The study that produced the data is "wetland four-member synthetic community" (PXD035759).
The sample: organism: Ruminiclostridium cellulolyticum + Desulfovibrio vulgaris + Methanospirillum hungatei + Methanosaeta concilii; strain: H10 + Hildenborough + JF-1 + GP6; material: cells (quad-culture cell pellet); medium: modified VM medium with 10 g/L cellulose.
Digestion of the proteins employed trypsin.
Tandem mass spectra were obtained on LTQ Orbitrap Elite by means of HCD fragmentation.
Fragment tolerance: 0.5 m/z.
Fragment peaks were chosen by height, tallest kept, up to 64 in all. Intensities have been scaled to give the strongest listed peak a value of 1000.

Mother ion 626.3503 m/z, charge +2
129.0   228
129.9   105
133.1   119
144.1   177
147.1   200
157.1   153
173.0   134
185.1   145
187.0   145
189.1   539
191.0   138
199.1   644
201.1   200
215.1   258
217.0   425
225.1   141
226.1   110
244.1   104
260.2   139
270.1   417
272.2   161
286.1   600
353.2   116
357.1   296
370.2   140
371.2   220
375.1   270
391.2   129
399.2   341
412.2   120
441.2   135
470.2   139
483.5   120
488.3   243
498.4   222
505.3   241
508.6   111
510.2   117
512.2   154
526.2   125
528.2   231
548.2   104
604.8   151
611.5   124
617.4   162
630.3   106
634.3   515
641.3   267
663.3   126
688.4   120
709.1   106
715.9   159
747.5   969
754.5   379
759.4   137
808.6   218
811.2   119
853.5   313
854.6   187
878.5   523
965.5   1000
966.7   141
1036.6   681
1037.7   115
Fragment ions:
y2: 191.0
y4: 441.2
y5: 528.2
y6: 641.3
y7: 754.5
y8: 853.5
b2: 215.1
b3: 286.1
b4: 399.2
b5: 498.4
y2-H2O: 173.0
a2: 187.0
a4: 371.2
a5: 470.2
precursor-H2O²⁺: 617.4
y8 isotope: 854.6
Assignment: VDAIVLISHLGD (prob. 99%)
Elemental formula: C56H94N14O18 | Explained intensity: 25% | Backbone bonds with an ion: 8 of 11 | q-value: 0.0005 | Taxon: Ruminiclostridium cellulolyticum | Order not fixed by the main ion series: V1-D2, H9-L10, G11-D12